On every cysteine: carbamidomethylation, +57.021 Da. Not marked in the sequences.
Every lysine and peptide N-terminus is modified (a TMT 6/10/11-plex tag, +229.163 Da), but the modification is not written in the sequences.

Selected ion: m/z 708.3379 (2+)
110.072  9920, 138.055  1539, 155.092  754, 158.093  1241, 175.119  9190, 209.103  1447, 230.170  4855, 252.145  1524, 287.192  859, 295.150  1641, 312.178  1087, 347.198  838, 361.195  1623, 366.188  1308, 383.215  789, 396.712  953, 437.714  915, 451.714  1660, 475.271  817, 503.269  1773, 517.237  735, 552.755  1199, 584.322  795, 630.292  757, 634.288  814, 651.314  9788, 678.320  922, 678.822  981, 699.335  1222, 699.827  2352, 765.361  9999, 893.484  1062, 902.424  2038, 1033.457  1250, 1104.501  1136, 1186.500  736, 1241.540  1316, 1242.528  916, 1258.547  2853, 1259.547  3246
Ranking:
#1 GSEFDHMAHR (very strong)
PTMs: only the fixed ones; Chemical formula: C57[13C]4H91N18[15N]O18S; Precursor mass error: -0.2 ppm; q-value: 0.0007; Peptide ends: one end was not made by the enzyme
Explained peaks: b5 765.361 | imm(H) 110.072 | y5 651.314 | y1 175.119 | cleaved tag 230.170 | precursor-NH3(2+) 699.827 | b6 902.424 | b3 503.269 | b6(2+) 451.714 | y2-NH3 295.150 | int(AH) 209.103 | y3-NH3 366.188 | b7 1033.457 | y1-NH3 158.093 | precursor-H2O(2+) 699.335 | b8(2+) 552.755 | b8 1104.501 | y2 312.178 | b1 287.192 | a3 475.271 | y5-NH3 634.288 | y3 383.215 | b7(2+) 517.237

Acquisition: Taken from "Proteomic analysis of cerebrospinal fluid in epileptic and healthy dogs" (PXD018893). Organism: Canis lupus familiaris. Enzymatic digestion was performed using trypsin. The spectra were recorded on Q Exactive Plus.